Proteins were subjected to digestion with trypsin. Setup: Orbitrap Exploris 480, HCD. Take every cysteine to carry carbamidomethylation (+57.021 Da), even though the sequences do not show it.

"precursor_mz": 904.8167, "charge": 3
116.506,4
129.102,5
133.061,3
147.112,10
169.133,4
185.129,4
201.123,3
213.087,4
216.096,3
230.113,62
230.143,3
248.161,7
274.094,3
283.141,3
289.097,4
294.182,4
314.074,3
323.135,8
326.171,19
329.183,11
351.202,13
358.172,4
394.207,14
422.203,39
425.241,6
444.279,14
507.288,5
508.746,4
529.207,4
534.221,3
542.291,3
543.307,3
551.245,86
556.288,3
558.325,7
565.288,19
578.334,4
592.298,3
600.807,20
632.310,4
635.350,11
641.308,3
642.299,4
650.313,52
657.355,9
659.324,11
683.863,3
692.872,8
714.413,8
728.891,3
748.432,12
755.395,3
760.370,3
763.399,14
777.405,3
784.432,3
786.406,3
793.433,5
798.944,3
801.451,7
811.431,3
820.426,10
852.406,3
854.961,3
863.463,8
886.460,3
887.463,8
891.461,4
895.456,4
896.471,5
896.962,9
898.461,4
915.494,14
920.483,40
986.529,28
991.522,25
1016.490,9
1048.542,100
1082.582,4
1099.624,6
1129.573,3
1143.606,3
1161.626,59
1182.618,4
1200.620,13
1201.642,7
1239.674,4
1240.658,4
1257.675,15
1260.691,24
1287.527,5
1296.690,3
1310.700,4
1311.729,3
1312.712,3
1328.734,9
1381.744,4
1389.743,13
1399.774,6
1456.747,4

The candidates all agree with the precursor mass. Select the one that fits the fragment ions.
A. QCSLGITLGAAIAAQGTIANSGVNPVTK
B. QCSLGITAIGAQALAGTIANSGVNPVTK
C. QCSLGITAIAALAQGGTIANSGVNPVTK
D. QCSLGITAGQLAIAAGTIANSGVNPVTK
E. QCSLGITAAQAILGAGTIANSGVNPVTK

(D)
b and y ion matches: 16 for A, 15 for B, 13 for C, 18 for D and 14 for E.

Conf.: very high
Assignments:
m/z 147.112: y1+
m/z 248.161: y2+
m/z 444.279: y4+
m/z 558.325: y5+
m/z 714.413: y7+
m/z 801.451: y8+
m/z 915.494: y9+
m/z 986.529: y10+
m/z 1099.624: y11+
m/z 1257.675: y13+
m/z 1328.734: y14+
m/z 1399.774: y15+
m/z 289.097: b2+
m/z 659.324: b6+
m/z 760.370: b7+
m/z 1016.490: b10+
m/z 1129.573: b11+
m/z 1200.620: b12+
m/z 129.102: y1-H2O+
m/z 784.432: y8-NH3+
m/z 898.461: y9-NH3+
m/z 1082.582: y11-NH3+
m/z 1239.674: y13-H2O+
m/z 1240.658: y13-NH3+
m/z 1310.700: y14-H2O+
m/z 1381.744: y15-H2O+
m/z 529.207: b5-NH3+
m/z 641.308: b6-H2O+
m/z 642.299: b6-NH3+